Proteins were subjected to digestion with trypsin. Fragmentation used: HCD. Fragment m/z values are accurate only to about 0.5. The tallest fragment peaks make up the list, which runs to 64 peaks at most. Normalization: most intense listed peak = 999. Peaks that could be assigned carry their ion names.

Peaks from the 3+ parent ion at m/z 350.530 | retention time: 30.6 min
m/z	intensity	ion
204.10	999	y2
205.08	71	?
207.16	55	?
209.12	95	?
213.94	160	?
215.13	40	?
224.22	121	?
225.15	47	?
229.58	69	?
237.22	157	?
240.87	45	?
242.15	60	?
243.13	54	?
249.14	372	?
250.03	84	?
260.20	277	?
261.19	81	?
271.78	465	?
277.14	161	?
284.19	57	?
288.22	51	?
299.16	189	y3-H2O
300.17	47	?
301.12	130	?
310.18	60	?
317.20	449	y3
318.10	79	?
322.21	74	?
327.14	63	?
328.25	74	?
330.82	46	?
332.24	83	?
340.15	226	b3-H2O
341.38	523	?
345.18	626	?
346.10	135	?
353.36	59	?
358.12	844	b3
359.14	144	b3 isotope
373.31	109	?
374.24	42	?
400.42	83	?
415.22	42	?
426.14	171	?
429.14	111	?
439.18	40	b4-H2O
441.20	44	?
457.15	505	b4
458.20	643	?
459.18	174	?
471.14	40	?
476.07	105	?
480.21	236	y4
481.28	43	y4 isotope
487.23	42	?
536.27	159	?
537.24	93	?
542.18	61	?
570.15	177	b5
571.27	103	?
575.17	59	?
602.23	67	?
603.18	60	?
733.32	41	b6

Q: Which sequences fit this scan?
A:
#1 GYHVIYIGK: 0.98

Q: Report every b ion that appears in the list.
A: b3, b4, b5 and b6.